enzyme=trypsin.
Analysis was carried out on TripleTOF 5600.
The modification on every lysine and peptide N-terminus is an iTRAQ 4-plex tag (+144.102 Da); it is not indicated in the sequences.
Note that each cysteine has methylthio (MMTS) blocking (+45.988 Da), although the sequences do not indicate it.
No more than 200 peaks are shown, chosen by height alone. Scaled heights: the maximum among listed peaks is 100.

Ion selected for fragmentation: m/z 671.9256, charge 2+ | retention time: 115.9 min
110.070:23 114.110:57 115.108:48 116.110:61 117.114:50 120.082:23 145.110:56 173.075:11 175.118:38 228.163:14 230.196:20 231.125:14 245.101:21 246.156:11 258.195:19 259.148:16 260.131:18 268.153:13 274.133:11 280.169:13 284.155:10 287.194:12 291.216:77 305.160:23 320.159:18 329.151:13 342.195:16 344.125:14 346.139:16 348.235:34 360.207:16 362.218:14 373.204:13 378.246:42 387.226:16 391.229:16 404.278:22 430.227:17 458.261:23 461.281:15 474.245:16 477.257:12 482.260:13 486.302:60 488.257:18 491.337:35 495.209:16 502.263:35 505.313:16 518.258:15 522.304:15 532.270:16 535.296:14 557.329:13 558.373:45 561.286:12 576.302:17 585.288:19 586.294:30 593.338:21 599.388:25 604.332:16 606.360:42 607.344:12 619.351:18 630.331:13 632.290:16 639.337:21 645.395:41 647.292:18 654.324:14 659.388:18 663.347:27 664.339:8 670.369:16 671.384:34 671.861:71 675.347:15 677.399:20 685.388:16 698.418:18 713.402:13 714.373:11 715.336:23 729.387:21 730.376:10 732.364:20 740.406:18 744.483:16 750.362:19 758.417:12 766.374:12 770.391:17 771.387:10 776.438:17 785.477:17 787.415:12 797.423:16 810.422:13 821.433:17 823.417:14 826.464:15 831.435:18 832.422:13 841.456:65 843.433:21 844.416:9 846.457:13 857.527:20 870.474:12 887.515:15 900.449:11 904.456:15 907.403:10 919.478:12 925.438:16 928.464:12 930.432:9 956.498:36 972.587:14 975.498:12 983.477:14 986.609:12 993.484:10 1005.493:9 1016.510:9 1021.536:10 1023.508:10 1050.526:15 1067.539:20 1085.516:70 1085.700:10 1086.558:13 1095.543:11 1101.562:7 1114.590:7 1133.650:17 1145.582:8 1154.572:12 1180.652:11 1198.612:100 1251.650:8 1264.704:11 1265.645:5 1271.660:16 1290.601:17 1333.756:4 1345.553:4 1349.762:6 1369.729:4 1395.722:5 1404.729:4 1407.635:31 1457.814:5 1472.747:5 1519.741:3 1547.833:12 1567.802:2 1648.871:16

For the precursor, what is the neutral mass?
A neutral mass of 1341.837 Da follows from (m/z − 1.00728) × 2.

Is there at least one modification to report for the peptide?
Negative.

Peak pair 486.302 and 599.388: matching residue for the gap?
A difference of 113.086 is observed; it matches leucine or isoleucine (L/I), residue mass 113.084.

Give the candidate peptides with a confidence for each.
IIDLVSPIGK - confident

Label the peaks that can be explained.
114.11 reporter ion | 115.11 reporter ion | 116.11 reporter ion | 117.11 reporter ion | 145.11 cleaved tag | 230.20 a1 | 258.20 b1 | 291.22 y1 | 348.24 y2 | 486.30 b3 | 558.37 y4 | 599.39 b4 | 645.40 y5 | 744.48 y6 | 785.48 b6 | 972.59 y8

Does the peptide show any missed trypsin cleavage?
Count: 0.

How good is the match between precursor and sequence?
The error is -8.1 ppm relative to the theoretical m/z of 671.9310.

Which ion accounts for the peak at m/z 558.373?
Peak m/z 558.373 -> y4: the last 4 residues (PIGK), charge 1+.